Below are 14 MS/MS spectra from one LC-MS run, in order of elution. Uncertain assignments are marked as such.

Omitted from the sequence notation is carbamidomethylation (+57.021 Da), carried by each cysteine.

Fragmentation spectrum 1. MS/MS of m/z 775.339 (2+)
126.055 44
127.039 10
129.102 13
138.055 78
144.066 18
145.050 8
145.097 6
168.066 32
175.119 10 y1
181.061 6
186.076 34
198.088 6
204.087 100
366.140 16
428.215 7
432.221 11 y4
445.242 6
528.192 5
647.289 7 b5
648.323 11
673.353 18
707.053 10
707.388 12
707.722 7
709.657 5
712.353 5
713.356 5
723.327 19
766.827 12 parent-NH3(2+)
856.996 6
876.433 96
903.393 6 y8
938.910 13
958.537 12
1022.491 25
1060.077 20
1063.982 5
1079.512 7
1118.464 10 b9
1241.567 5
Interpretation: RNFNDNNQDGAER (0.90)

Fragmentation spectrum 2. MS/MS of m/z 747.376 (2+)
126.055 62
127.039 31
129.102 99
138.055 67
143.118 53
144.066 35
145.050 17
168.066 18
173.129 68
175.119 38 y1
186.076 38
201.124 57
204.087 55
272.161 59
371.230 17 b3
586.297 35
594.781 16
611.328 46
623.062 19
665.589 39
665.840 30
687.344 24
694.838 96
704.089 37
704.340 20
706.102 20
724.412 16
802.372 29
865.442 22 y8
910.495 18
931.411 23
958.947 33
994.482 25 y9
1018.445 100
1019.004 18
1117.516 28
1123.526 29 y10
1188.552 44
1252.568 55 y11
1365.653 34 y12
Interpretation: KLEEETQSTTATR (0.90)

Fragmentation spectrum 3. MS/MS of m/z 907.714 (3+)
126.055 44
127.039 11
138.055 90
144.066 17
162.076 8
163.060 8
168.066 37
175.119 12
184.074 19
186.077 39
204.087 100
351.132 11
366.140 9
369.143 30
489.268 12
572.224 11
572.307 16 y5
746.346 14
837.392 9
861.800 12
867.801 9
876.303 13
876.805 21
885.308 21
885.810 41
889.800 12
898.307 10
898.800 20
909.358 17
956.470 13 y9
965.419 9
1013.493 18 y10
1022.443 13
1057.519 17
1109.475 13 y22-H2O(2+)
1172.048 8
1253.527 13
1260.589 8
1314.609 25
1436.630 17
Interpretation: ESDGPSESGDNTSESTQGPASEPAQEK (0.60)

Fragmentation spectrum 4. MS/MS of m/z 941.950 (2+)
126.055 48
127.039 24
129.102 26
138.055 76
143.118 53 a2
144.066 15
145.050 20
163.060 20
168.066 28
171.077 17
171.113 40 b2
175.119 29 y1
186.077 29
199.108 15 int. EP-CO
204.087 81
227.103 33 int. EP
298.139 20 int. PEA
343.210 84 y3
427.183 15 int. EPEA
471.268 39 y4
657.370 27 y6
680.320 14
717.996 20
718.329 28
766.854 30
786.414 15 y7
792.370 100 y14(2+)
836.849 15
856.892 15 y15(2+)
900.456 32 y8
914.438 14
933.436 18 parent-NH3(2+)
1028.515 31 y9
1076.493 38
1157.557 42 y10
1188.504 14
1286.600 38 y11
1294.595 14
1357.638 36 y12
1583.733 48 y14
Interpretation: AVEPEAEEQNESVQPAR (0.99)

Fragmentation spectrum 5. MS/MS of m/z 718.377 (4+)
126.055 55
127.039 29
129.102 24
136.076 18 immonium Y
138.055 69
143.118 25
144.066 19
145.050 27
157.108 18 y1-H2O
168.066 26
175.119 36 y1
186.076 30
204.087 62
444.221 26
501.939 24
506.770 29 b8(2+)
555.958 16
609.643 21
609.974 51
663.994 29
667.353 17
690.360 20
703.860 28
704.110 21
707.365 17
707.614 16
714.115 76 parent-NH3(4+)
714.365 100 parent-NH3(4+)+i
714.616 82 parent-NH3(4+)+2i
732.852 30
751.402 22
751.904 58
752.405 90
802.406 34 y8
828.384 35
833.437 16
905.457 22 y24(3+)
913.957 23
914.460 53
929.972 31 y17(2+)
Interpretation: RPVQPYDRPPTSPHFHRPPSSASTR (0.60)

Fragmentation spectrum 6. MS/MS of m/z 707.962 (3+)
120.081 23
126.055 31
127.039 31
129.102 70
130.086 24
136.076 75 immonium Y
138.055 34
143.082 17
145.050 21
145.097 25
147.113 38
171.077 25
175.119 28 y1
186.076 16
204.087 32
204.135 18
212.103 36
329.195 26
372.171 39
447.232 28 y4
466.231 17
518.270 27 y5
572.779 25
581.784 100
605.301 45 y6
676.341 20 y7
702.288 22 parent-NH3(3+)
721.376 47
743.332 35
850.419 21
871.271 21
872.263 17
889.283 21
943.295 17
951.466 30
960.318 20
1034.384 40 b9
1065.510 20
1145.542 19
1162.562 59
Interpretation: (-17.03)-QAYADYHSDPNGGSASAGQSR (0.90)

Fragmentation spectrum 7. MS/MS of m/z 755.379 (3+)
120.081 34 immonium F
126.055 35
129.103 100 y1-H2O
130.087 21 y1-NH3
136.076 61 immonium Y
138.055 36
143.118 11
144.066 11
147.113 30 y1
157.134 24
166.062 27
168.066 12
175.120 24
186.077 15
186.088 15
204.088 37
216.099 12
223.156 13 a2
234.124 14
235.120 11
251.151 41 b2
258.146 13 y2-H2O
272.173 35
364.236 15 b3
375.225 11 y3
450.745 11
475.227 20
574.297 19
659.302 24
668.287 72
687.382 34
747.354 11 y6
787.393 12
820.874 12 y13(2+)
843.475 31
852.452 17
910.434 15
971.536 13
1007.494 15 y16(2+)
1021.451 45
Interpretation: IHLFIHNNVEYHENEVEK (0.90)

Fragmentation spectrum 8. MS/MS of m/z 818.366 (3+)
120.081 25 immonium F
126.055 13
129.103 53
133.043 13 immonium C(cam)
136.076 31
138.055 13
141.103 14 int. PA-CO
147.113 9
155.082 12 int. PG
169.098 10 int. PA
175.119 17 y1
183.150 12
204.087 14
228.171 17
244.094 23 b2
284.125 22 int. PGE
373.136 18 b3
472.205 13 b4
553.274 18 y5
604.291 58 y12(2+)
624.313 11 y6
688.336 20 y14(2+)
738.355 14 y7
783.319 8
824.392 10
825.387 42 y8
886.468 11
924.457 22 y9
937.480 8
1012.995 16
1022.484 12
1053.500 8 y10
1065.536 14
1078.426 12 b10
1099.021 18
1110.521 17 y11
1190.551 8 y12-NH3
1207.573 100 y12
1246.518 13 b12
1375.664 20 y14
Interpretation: NEEVANGFGCPAPGEVSNAGSFSR (0.99)

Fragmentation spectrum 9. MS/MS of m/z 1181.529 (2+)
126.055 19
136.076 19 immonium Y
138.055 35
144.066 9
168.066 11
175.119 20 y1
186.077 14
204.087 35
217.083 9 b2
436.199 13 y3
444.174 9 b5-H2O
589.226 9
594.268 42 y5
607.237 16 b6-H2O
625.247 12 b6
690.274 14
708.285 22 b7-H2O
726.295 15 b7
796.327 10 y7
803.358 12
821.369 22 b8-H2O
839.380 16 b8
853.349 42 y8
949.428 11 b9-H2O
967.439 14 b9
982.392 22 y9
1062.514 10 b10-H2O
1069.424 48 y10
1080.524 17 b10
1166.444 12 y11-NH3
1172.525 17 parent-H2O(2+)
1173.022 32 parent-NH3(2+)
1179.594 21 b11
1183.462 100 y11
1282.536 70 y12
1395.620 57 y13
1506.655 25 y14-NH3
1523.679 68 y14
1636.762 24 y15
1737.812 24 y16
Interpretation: TDTGSYTIQLVNSEGSDSATCR (0.99)

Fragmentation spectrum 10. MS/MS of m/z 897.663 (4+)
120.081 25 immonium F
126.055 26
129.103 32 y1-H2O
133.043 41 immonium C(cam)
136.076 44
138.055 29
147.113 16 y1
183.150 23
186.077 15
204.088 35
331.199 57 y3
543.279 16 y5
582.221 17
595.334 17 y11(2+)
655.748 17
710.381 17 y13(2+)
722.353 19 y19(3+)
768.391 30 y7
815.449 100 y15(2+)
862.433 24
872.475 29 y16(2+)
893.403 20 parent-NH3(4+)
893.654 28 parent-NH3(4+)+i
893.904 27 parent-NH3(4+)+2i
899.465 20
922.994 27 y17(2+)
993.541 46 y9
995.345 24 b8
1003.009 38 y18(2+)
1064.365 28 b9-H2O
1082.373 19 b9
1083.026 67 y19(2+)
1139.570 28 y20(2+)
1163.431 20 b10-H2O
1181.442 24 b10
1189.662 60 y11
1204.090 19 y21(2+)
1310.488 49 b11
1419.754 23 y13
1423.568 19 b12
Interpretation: FGEEDCQESVEICCTNPITEPVPKPQPDPSK (0.99)

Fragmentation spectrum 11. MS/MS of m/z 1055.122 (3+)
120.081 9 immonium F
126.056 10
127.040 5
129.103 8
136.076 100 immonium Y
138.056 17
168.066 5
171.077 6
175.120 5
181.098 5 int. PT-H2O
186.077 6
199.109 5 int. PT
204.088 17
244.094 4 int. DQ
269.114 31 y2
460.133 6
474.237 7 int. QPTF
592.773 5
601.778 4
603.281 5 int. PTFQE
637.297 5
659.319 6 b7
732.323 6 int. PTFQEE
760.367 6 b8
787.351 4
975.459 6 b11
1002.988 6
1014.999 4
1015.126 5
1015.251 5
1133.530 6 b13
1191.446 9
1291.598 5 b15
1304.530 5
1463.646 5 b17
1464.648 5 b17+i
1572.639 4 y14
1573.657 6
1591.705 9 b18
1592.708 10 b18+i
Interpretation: FPTNAGATGGTGTSAGDQPTFQEEGGDDDLYS (0.90)

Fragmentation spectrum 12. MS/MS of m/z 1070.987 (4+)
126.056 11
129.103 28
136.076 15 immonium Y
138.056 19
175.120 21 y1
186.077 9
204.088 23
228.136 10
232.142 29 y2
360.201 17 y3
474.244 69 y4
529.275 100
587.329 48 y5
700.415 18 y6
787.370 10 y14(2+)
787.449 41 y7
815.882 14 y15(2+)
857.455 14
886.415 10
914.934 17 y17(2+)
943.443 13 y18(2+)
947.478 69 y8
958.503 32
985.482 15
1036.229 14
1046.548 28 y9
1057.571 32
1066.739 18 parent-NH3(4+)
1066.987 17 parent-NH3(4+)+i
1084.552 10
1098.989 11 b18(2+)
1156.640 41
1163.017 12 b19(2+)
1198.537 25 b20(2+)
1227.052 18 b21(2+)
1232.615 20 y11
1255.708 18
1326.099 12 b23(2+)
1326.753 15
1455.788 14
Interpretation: KIDIDQYNEDNFKEDEAEQAGPTGPDEGEVCSLLNQGR (0.90)
Further peaks fit a co-eluting peptide: INNACLEAVVVTNTIPQER, 2+, precursor 1071.06. Ions: b2 228.136, y4 529.275, y7 857.455, b8 886.415, y8 958.503, b9 985.482, y9 1057.571, b10 1084.552, y10 1156.640, y11 1255.708, y12 1326.753, y13 1455.788

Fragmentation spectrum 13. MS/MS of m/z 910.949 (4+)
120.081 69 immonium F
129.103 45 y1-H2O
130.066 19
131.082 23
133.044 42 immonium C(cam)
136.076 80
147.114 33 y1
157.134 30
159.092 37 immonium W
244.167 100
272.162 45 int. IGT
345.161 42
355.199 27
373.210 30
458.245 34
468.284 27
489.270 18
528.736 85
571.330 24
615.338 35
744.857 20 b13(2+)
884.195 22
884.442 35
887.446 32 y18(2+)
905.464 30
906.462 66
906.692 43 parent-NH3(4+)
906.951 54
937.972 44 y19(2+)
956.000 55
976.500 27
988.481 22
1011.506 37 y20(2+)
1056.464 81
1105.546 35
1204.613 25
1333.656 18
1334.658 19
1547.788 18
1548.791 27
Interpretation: KPLVAWCIGTCSDMFTSEVQFGHAGSLAGSAVEK (0.60)

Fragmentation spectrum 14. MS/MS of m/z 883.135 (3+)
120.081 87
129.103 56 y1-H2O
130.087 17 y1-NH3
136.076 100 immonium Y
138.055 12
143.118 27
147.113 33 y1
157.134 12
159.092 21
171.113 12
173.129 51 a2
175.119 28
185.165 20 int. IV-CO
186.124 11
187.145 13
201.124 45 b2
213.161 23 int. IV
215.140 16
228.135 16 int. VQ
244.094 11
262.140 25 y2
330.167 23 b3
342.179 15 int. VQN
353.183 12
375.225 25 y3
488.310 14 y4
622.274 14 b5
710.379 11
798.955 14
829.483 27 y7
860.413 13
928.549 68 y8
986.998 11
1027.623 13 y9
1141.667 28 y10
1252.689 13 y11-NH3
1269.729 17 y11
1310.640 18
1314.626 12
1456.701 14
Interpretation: SLEYESQGQGSIVQNVVNNLIIDK (0.99)

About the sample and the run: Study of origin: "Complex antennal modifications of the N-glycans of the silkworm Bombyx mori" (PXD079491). The sample comes from Bombyx mori. Conditions of this sample: extract: HILIC glycopeptide enrichment, trypsin in-solution digest. The peptides come from proteins digested with trypsin. Mass spectrometer Q Exactive HF, fragmentation HCD.